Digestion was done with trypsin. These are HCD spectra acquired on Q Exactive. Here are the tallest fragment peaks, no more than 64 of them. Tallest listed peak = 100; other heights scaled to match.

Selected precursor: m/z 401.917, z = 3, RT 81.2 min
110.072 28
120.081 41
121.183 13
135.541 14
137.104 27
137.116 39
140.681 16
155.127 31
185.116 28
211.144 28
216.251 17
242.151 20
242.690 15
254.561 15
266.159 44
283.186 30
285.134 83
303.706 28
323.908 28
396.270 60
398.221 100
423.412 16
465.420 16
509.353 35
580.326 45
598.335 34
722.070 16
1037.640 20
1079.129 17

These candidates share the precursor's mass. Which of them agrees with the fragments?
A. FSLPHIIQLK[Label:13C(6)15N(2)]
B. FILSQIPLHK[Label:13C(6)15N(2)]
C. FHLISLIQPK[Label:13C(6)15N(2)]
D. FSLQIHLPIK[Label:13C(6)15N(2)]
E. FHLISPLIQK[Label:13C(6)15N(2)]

E - FHLISPLIQK[Label:13C(6)15N(2)]. Looking at matched b and y ions, we get 3 for A, 1 for B, 5 for C, 1 for D and 8 for E.

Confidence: 0.99
Annotated peaks: {"155.127": "y1", "283.186": "y2", "396.270": "y3", "509.353": "y4", "303.706": "y5++", "285.134": "b2", "398.221": "b3", "598.335": "b5", "137.116": "y1-H2O", "266.159": "y2-NH3", "580.326": "b5-H2O", "211.144": "internal PL", "242.151": "internal IQ", "110.072": "imm H", "120.081": "imm F"}